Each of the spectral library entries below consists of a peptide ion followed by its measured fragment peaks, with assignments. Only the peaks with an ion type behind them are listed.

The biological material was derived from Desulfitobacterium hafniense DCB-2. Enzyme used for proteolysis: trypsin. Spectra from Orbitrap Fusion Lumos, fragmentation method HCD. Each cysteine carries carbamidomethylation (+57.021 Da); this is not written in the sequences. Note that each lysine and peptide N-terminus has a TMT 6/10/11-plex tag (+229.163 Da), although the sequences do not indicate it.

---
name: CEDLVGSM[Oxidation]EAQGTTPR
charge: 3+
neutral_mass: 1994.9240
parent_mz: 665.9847
mzs: [102.055, 158.093, 175.119, 200.103, 230.170, 235.075, 249.091, 255.146, 259.075, 272.172, 277.086, 321.172, 348.123, 356.194, 362.207, 373.220, 390.202, 421.140, 474.269, 491.250, 513.279, 519.245, 531.290, 634.272, 641.337, 642.323, 659.349, 713.360, 719.362, 730.386, 747.357, 818.430, 841.419, 842.410, 846.425, 859.429, 903.447, 942.467, 972.470, 990.479, 1029.497, 1086.520, 1150.520, 1185.587]
intensities: [22, 28, 90, 19, 146, 28, 21, 203, 30, 149, 81, 20, 24, 23, 30, 70, 58, 15, 32, 23, 24, 71, 240, 999, 30, 70, 237, 15, 81, 229, 724, 76, 34, 32, 279, 197, 183, 55, 115, 76, 32, 141, 24, 15]
ann: ["imm E", "y1-17", "y1", "int. AQ", "intact tag", "int. SM[Oxidation]", "int. M[Oxidation]E-28", "y2-17", "int. M[Oxidation]E-18", "y2", "int. M[Oxidation]E", "y6-18^2", "int. M[Oxidation]EA", "y3-17", "a1", "y3", "b1", "int. GSM[Oxidation]E", "y4", "a2", "y5-18", "b2", "y5", "b3", "y6-18", "y6-17", "y6", "y7-17", "a4", "y7", "b4", "a5", "y8-18", "y8-17", "b5", "y8", "b6", "y9-64", "b7-18", "b7", "y10-64", "y11-64", "y11", "y12-64"]
Certainty: 99%

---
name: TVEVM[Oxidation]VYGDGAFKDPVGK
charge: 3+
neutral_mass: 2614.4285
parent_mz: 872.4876
mzs: [136.076, 230.171, 331.220, 376.277, 430.289, 433.299, 531.336, 559.332, 629.421, 658.401, 688.922, 689.424, 741.438, 744.446, 840.507, 1175.615]
intensities: [184, 999, 198, 217, 178, 282, 113, 451, 843, 216, 175, 180, 262, 81, 167, 129]
ann: ["imm Y", "intact tag", "b1", "y1", "b2", "y2", "a3", "b3", "y4", "b4", "y9^2", "y9^2 isotope", "b5-64", "y5", "b6-64", "b9-64"]
Certainty: 99%

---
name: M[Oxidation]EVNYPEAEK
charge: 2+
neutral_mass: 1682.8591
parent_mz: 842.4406
mzs: [136.076, 230.171, 298.141, 376.277, 377.207, 427.184, 442.252, 478.256, 487.310, 505.321, 506.251, 541.321, 558.347, 576.358, 577.324, 605.319, 655.364, 687.391, 705.401, 719.363, 784.443, 802.454, 810.441, 818.428, 854.432, 882.427, 915.482, 965.519, 1044.525, 1062.536, 1079.562, 1115.563, 1178.631, 1244.605, 1289.662, 1307.674]
intensities: [27, 705, 53, 334, 46, 42, 487, 27, 57, 159, 90, 232, 38, 315, 19, 35, 683, 27, 70, 97, 38, 999, 983, 388, 36, 46, 24, 240, 121, 42, 192, 67, 98, 80, 30, 72]
ann: ["imm Y", "intact tag", "int. PEA", "y1", "b1", "int. PEAE", "b2-64", "a2", "y2-18", "y2", "b2", "b3-64", "y3-18", "y3", "a3", "b3", "b4-64", "y4-18", "y4", "b4", "y5-18", "y5", "prec-64^2", "b5-64", "a5", "b5", "b6-64", "y6", "b7-64", "y7-17", "y7", "b8-64", "y8", "b9-64", "y9-18", "y9"]
Certainty: 99%